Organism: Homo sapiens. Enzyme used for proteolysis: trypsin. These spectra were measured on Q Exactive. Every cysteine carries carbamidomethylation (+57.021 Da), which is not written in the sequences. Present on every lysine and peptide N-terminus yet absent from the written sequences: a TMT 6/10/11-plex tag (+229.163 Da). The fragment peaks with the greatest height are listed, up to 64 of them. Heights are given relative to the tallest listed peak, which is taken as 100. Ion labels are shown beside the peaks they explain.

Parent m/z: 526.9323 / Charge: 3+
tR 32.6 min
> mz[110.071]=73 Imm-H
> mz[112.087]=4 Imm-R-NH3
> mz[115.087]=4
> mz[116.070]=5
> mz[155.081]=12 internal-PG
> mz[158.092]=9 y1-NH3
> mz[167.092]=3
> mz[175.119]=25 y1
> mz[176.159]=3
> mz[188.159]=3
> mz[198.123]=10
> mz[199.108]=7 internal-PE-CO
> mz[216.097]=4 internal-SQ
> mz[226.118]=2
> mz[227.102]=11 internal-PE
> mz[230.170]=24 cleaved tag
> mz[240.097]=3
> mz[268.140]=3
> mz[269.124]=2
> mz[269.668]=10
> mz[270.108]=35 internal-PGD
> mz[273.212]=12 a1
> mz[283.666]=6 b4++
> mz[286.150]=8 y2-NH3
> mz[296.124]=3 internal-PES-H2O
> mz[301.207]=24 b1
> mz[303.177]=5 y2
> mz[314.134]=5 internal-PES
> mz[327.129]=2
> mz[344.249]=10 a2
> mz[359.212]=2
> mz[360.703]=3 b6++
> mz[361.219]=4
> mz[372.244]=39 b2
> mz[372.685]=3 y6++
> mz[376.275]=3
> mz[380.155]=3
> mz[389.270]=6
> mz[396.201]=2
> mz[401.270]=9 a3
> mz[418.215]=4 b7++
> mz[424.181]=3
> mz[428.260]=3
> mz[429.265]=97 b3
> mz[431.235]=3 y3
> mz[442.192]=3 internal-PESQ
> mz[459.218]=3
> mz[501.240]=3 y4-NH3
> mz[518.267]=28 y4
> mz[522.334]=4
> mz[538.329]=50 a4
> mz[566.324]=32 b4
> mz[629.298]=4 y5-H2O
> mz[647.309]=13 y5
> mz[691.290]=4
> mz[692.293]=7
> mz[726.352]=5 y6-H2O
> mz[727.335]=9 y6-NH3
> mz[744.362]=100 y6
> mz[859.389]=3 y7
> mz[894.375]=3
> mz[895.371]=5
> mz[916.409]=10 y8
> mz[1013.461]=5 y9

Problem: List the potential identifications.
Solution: AAGHPGDPESQQR (0.99)

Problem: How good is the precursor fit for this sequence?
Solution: Expected m/z 526.9323; deviation +0.1 ppm.

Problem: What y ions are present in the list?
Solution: y1, y2, y3, y4, y5, y6, y7, y8 and y9.

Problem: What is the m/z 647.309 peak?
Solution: That peak, m/z 647.309, is y5: the last 5 residues (ESQQR), charge 1+.